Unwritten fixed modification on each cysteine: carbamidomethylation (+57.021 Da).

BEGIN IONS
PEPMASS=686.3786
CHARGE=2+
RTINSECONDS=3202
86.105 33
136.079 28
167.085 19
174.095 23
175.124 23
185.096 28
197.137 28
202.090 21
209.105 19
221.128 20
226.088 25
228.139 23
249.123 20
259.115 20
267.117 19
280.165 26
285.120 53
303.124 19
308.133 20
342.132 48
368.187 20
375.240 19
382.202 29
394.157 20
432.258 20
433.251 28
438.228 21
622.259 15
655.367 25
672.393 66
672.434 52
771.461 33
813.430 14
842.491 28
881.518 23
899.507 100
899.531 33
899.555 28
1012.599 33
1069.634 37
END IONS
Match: NSTGIGAVPSISIR, 0.99
Molecular formula: C58H102N18O20; Calculated monoisotopic mass: 1370.7518 Da; Bond coverage: 9 of 13; Measured neutral mass: 1370.743 Da; Residues whose order the peaks leave open: N1-S2, P9-I11, S12-I13
Peak labels: 175.124 (y1) | 375.240 (y3) | 672.393 (y6) | 771.461 (y7) | 842.491 (y8) | 899.531 (y9) | 1012.599 (y10) | 1069.634 (y11) | 202.090 (b2) | 303.124 (b3) | 655.367 (y6-NH3) | 881.518 (y9-H2O) | 285.120 (b3-H2O) | 342.132 (b4-H2O)

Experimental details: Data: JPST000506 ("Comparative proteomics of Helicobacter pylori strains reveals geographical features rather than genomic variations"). Sample details: organism: Helicobacter pylori. Digestion was done with trypsin.